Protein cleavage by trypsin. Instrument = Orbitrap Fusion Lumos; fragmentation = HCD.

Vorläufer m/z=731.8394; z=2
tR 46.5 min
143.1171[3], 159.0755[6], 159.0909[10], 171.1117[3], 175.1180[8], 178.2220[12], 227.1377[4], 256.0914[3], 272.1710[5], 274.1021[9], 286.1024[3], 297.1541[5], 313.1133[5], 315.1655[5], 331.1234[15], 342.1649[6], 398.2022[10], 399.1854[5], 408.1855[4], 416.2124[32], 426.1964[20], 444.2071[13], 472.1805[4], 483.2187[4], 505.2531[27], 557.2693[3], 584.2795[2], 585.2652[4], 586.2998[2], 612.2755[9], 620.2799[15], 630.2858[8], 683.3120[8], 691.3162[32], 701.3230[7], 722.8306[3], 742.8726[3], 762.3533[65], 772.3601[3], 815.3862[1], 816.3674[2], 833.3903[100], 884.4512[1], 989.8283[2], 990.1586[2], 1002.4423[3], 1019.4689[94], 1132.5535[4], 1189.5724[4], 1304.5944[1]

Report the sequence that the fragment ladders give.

The precursor sits at m/z 731.8394 with charge 2+, so the neutral mass is 1461.664 Da.

y series read C-terminus first; origin at water plus a proton (19.018):
y1 175.1180: +156.1002 = R
y? 505.2531: +330.1351 = an unresolved gap
y? 620.2799: +115.0268 = D
y? 691.3162: +71.0363 = A
y? 762.3533: +71.0371 = A
y? 833.3903: +71.0370 = A
y? 1019.4689: +186.0786 = W
y? 1132.5535: +113.0846 = L/I
y? 1189.5724: +57.0189 = G
y? 1304.5944: +115.0220 = D
From the end of the y ladder to the whole peptide (MH+): 158.08 = tentatively A + S, or G + T, order unknown

b series (read from the N-terminus; start 1.007, a proton):
b2 159.0755: +158.0682 = tentatively A + S, or G + T, order unknown
b3 274.1021: +115.0266 = D
b4 331.1234: +57.0213 = G
b5 444.2071: +113.0837 = L/I
b6 630.2858: +186.0787 = W
b7 701.3230: +71.0372 = A
b8 772.3601: +71.0371 = A

So far the sequence reads [158.0682]DGLWAAAD[330.1351]R, with masses in place of the unread parts. Any L could be I.

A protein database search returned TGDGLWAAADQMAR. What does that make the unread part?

TG weighs 158.069, for the gap of 158.0682.
QMA weighs 330.136, for the gap of 330.1351.
Its calculated mass is 1461.667 Da, and the precursor gives 1461.664.

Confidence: almost certain, 99%
Fragment annotation:
y8	833.3903
y9	1019.4689
y7	762.3533
a5	416.2124
y6	691.3162
y4	505.2531
b5-H2O	426.1964
b4	331.1234
y5	620.2799
b5	444.2071
imm(W)	159.0909
b3	274.1021
b6-H2O	612.2755
b6	630.2858
b7-H2O	683.3120
y1	175.1180
b7	701.3230
b2	159.0755
b4-H2O	313.1133
y11	1189.5724
y10	1132.5535
precursor-H2O++	722.8306
b3-H2O	256.0914
internal GL-CO	143.1171
y9-NH3	1002.4423
b8	772.3601
internal GL	171.1117
y8-NH3	816.3674
y8-H2O	815.3862
y12	1304.5944